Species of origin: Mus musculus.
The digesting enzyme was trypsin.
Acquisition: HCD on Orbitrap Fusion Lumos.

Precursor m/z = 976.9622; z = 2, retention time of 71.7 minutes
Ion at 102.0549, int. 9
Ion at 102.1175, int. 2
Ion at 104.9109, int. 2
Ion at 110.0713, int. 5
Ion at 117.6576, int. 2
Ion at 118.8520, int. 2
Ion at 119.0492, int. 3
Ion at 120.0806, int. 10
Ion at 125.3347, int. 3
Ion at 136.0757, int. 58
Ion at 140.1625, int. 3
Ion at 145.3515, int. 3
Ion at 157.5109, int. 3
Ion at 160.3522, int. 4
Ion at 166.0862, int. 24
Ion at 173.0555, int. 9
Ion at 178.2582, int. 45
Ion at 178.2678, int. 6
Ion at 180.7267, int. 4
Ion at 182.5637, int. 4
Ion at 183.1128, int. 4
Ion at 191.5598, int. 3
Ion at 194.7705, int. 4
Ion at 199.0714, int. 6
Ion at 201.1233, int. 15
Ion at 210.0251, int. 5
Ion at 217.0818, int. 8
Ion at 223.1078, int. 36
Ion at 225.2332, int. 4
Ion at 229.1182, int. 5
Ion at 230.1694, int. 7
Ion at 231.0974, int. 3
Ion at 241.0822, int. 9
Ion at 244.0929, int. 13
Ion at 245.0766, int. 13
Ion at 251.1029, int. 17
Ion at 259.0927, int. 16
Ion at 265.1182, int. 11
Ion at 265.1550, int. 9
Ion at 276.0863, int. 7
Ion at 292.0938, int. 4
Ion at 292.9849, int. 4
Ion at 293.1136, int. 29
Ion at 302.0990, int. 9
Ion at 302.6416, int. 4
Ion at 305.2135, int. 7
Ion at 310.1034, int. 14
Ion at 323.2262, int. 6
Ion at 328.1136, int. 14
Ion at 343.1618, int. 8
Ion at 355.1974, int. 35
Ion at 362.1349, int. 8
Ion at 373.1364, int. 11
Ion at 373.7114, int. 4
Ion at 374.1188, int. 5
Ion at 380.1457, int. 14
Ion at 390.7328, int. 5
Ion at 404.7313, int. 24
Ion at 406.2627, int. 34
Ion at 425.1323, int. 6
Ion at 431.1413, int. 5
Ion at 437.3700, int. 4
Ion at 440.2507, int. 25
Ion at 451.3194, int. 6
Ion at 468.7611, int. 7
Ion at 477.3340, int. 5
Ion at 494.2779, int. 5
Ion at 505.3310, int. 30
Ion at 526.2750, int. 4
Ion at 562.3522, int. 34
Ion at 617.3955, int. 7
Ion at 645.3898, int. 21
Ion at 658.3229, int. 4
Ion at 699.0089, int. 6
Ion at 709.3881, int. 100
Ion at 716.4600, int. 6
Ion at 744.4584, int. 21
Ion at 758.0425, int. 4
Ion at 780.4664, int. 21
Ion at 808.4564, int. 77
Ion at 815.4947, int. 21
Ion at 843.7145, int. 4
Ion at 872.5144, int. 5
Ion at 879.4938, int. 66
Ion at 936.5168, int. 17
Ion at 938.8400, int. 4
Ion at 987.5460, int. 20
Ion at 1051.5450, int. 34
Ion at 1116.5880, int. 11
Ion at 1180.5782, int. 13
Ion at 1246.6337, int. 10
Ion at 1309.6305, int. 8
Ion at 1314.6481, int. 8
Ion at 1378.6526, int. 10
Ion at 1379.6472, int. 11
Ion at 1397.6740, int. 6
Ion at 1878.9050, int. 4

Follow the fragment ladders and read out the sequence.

The neutral mass calculated from the precursor m/z 976.9622 and charge 2+ is 1951.910 Da.

b series, read from the N-terminus, beginning at a proton (1.007):
b1 406.2627: +405.2554 = T with the terminal +304.21
b2 505.3310: +99.0683 = V
b3 562.3522: +57.0212 = G
b4 709.3881: +147.0359 = M(+15.99)
b5 808.4564: +99.0683 = V
b6 879.4938: +71.0374 = A
b7 936.5168: +57.0230 = G
b8 1051.5450: +115.0282 = D
b9 1180.5782: +129.0332 = E
b10 1309.6305: +129.0523 = E
Spacing between the final b ion and MH+ minus water: 625.28 = a stretch of undetermined residues

Partial sequence: [TMTpro]-TVGM[Oxidation]VAGDEE[625.28 Da].

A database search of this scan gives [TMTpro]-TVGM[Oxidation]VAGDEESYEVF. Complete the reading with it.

The gap of 625.28 is SYEVF, calculated 625.275.
Whole peptide: calculated 1951.905 Da, measured 1951.910.

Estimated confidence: near certain
Interpreted peaks:
  102.0549 imm E
  120.0806 imm F
  136.0757 imm Y
  166.0862 y1
  173.0555 internal GD
  199.0714 internal ES-H2O
  201.1233 internal EV-CO
  217.0818 internal ES
  223.1078 internal SY-CO
  229.1182 internal EV
  231.0974 internal EE-CO
  241.0822 internal EE-H2O
  244.0929 internal AGD
  245.0766 internal DE
  251.1029 internal SY
  259.0927 internal EE
  265.1182 internal YE-CO
  265.1550 y2
  293.1136 internal YE
  302.0990 internal GDE
  305.2135 whole tag
  343.1618 internal VAGD
  362.1349 internal ESY-H2O
  373.1364 internal AGDE
  374.1188 internal DEE
  380.1457 internal ESY
  406.2627 b1
  431.1413 internal GDEE
  477.3340 a2
  505.3310 b2
  562.3522 b3
  645.3898 b4-CH4SO
  709.3881 b4
  744.4584 b5-CH4SO
  780.4664 a5
  808.4564 b5
  815.4947 b6-CH4SO
  872.5144 b7-CH4SO
  879.4938 b6
  936.5168 b7
  987.5460 b8-CH4SO
  1051.5450 b8
  1116.5880 b9-CH4SO
  1180.5782 b9
  1309.6305 b10
  1378.6526 b11-H2O
  1379.6472 b11-H2O isotope